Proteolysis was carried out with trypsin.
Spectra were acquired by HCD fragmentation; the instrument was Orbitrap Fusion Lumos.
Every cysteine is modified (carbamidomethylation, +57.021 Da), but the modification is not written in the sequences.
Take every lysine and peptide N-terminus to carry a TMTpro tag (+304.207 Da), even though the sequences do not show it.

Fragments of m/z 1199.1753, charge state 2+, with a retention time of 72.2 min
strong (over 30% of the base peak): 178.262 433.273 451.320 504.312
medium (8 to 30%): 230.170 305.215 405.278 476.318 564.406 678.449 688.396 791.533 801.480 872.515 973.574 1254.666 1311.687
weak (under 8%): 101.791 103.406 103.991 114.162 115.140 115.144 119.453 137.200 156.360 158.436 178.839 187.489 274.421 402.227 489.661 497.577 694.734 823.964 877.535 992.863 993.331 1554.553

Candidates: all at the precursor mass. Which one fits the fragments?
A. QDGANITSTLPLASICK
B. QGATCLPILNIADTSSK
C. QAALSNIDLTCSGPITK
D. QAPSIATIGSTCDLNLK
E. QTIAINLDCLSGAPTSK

D, QAPSIATIGSTCDLNLK.

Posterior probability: 0.99
Labelled peaks:
y1: 451.320
y2: 564.406
y3: 678.449
y4: 791.533
y8: 1254.666
y9: 1311.687
b1: 433.273
b2: 504.312
b4: 688.396
b5: 801.480
b6: 872.515
b7: 973.574
a1: 405.278
a2: 476.318
cleaved tag: 305.215